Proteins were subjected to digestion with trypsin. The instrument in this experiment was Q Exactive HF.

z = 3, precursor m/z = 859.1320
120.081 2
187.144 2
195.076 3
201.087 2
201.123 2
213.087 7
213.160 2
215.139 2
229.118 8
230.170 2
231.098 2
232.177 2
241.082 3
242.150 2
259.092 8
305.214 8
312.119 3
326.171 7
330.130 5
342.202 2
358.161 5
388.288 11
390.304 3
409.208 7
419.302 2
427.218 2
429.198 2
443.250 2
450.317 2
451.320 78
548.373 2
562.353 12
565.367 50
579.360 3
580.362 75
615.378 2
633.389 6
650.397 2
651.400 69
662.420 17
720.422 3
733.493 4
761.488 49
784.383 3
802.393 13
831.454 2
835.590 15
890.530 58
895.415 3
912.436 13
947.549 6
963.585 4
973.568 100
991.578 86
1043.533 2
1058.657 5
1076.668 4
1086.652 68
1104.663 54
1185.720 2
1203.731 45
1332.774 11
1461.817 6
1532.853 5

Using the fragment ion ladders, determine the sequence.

For the precursor at m/z 859.1320 in charge state 3+, the neutral mass is 2574.374 Da.

y ladder from the C-terminus, baseline water + proton = 19.018:
y1 451.320: +432.302 = K(+304.21)
y2 580.362: +129.042 = E
y3 651.400: +71.038 = A
y4 802.393: +150.993 = C(+47.98)
y6 1043.533: +241.140 = perhaps L/I + Q (order unknown)
The gap from the last y ion to the whole peptide (MH+) is 1531.85, which corresponds to a gap, left open

b ladder (N-terminus first), start = proton (1.007):
b2 565.367: +564.360 = perhaps F + L/I, after taking off the terminal +304.21 (order unknown)
b3 662.420: +97.053 = P
b4 761.488: +99.068 = V
b5 890.530: +129.042 = E
b6 991.578: +101.048 = T
b7 1104.663: +113.085 = L/I
b8 1203.731: +99.068 = V
b9 1332.774: +129.043 = E
b10 1461.817: +129.043 = E
b11 1532.853: +71.036 = A

From these steps alone: [564.360 Da]PVETLVEEA[241.140 Da]C(triox)AEK(tmtpro). Mass does not tell L from I, so L stands for either.

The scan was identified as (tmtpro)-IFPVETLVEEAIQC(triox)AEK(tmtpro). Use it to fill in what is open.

564.360 = (tmtpro)-IF (calculated 564.360)
241.140 = IQ (calculated 241.143)
Total: 2574.375 Da calculated, 2574.374 Da from the precursor.

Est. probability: 90%
Identified fragments:
973.568 b6-H2O
991.578 b6
451.320 y1
580.362 y2
651.400 y3
1086.652 b7-H2O
890.530 b5
1104.663 b7
565.367 b2
761.488 b4
1203.731 b8
662.420 b3
802.393 y4
912.436 y5-H2O
562.353 y2-H2O
1332.774 b9
259.092 internal EE
229.118 internal VE
305.214 intact tag
213.087 internal ET-H2O
326.171 internal PVE
1461.817 b10
633.389 y3-H2O
330.130 internal EEA
358.161 internal VEE
1532.853 b11
733.493 a4
963.585 a6
1076.668 a7
784.383 y4-H2O
241.082 internal EE-H2O
390.304 a1
312.119 internal EEA-H2O
1185.720 b8-H2O
231.098 internal ET
1043.533 y6
201.123 internal VE-CO
213.160 internal LV
215.139 internal TL
429.198 internal VEEA
443.250 internal VETL
427.218 internal PVET
201.087 internal EA
187.144 internal TL-CO
120.081 imm(F)
242.150 internal IQ
342.202 internal LVE